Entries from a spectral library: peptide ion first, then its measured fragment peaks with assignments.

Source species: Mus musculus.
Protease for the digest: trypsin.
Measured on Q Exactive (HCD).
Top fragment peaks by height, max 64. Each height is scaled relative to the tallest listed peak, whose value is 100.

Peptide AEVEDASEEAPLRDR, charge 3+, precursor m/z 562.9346
(120.081, 14.6)
(128.070, 6.0)
(129.102, 21.7)
(130.086, 12.9)
(136.075, 12.8)
(147.112, 13.7)
(155.081, 27.5)
(159.076, 6.5) "AS internal"
(173.092, 91.4) "a2"
(175.118, 69.4) "y1"
(183.112, 10.5)
(185.164, 5.8)
(201.086, 100.0) "b2"
(201.123, 30.7) "EV-CO internal"
(206.337, 9.6)
(206.351, 25.4)
(206.361, 8.2)
(206.370, 5.4)
(209.092, 6.5)
(213.087, 7.6)
(217.081, 7.2) "SE internal"
(229.118, 14.7) "EV internal"
(239.113, 7.0)
(245.077, 6.2) "ED internal"
(290.146, 10.3) "y2"
(300.154, 9.2) "b3"
(302.873, 5.8)
(337.150, 27.3)
(344.144, 9.7) "VED internal"
(364.213, 16.9) "y6 2+"
(385.134, 5.8)
(428.735, 14.2) "y7 2+"
(440.235, 8.6)
(478.277, 19.3)
(493.257, 6.7) "y8 2+"
(499.299, 5.9)
(507.230, 8.5)
(536.772, 18.3) "y9 2+"
(554.287, 6.3)
(572.290, 64.0) "y10 2+"
(576.252, 8.4)
(587.303, 12.2)
(593.305, 15.1)
(594.261, 9.4)
(629.803, 53.1) "y11 2+"
(639.356, 23.9) "y5-NH3"
(656.382, 7.0) "y5"
(658.341, 21.4)
(685.321, 17.8) "y12-H2O 2+"
(694.324, 68.7) "y12 2+"
(708.331, 18.9)
(710.395, 12.8) "y6-NH3"
(727.420, 6.4) "y6"
(743.859, 55.8) "y13 2+"
(771.424, 8.5)
(779.365, 9.7)
(806.343, 6.5)
(839.433, 7.9) "y7-NH3"
(880.415, 6.6)
(968.480, 5.7) "y8-NH3"
(969.462, 8.2)
(1055.513, 5.7) "y9-NH3"
(1213.523, 6.1)
(1312.600, 9.0)
Confidence in the match: 99%

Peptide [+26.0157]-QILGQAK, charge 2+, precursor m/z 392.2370
(57.367, 2.8)
(69.070, 4.2)
(70.065, 12.9)
(72.081, 33.8)
(82.065, 4.5)
(84.044, 12.4) "immonium Q-NH3"
(84.081, 17.6) "immonium K-NH3"
(86.096, 100.0) "immonium L/I"
(101.071, 21.9) "immonium Q"
(104.107, 15.7)
(110.060, 19.8)
(112.112, 43.1)
(114.091, 5.1)
(120.080, 4.1)
(127.086, 53.0) "a1"
(128.070, 2.5)
(129.102, 23.9) "y1-H2O"
(130.086, 10.9) "y1-NH3"
(136.075, 2.8)
(143.117, 4.4) "LG-CO internal"
(147.112, 19.4) "y1"
(155.081, 10.2) "b1"
(167.081, 4.6)
(171.112, 5.2) "LG internal"
(172.133, 6.1)
(175.118, 4.0)
(183.112, 2.8)
(186.086, 13.2) "GQ internal"
(188.139, 4.4)
(195.148, 43.6)
(197.128, 6.9)
(200.139, 7.3) "y2-H2O"
(211.106, 2.5)
(218.149, 35.5) "y2"
(223.131, 4.5)
(223.143, 96.6)
(226.893, 2.5)
(240.169, 46.2) "a2"
(251.137, 9.1) "b2-NH3"
(255.143, 3.5)
(257.123, 8.8) "GQA internal"
(258.660, 4.9) "y5 2+"
(268.164, 13.3) "b2"
(271.668, 3.0)
(272.065, 3.0)
(280.867, 3.1)
(299.170, 24.8) "LGQ internal"
(302.883, 13.5)
(328.194, 4.1) "y3-H2O"
(328.212, 4.4)
(329.181, 7.9) "y3-NH3"
(338.206, 4.2)
(342.214, 3.2)
(346.207, 5.1) "y3"
(356.124, 3.4)
(370.208, 10.5) "LGQA internal"
(386.203, 2.9) "y4-NH3"
(403.228, 66.7) "y4"
(415.989, 2.6)
(438.270, 3.2) "b4"
(499.284, 3.9) "y5-NH3"
(516.312, 65.0) "y5"
(629.400, 3.0) "y6"
(686.295, 5.0)
Confidence in the match: 90%

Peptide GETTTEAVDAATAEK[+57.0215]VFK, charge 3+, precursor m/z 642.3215
(136.075, 14.1)
(141.065, 59.2)
(143.117, 18.9) "AV-CO internal"
(147.112, 23.1) "y1"
(157.096, 18.3)
(159.076, 100.0) "a2"
(169.096, 19.3)
(171.112, 17.1) "AV internal"
(173.092, 15.9) "AT internal"
(175.107, 29.7) "TT-CO internal"
(185.091, 58.0) "TT-H2O internal"
(186.123, 17.5)
(187.071, 99.8) "b2"
(195.149, 31.4)
(201.086, 18.8) "EA internal"
(203.102, 35.1) "TT internal"
(205.135, 85.5)
(205.147, 54.0)
(213.086, 18.0) "ET-H2O internal"
(223.143, 14.1)
(231.097, 44.4) "ET internal"
(240.133, 11.9)
(242.112, 11.5)
(268.129, 13.5)
(270.108, 23.2) "b3-H2O"
(286.139, 39.7) "AVD internal"
(288.118, 27.0) "b3"
(294.180, 27.1) "y2"
(302.134, 57.3) "TEA internal"
(302.884, 21.6)
(314.134, 15.2)
(337.150, 14.4)
(357.175, 15.4) "AVDA internal"
(371.155, 17.5) "b4-H2O"
(393.247, 11.6) "y3"
(397.170, 14.6)
(403.180, 11.8) "TTEA internal"
(415.182, 12.6) "EAVD internal"
(440.248, 32.4) "y7 2+"
(454.192, 11.5)
(468.208, 19.2)
(485.271, 12.1) "AEK[+57.0215]V internal"
(568.802, 11.6) "y10 2+"
(578.365, 24.8) "y4"
(583.232, 11.6)
(583.376, 32.4)
(586.323, 20.3)
(654.354, 11.6)
(657.357, 13.6)
(672.281, 25.7) "b7-H2O"
(707.406, 31.5) "y5"
(733.388, 11.9)
(769.401, 12.7)
(778.443, 48.4) "y6"
(843.421, 21.7)
(860.444, 15.5)
(879.490, 78.8) "y7"
(886.377, 11.8) "b9-H2O"
(950.529, 48.8) "y8"
(1021.568, 43.4) "y9"
(1082.579, 11.6)
(1136.592, 82.3) "y10"
(1235.659, 20.5) "y11"
(1306.695, 19.4) "y12"
Confidence in the match: 90%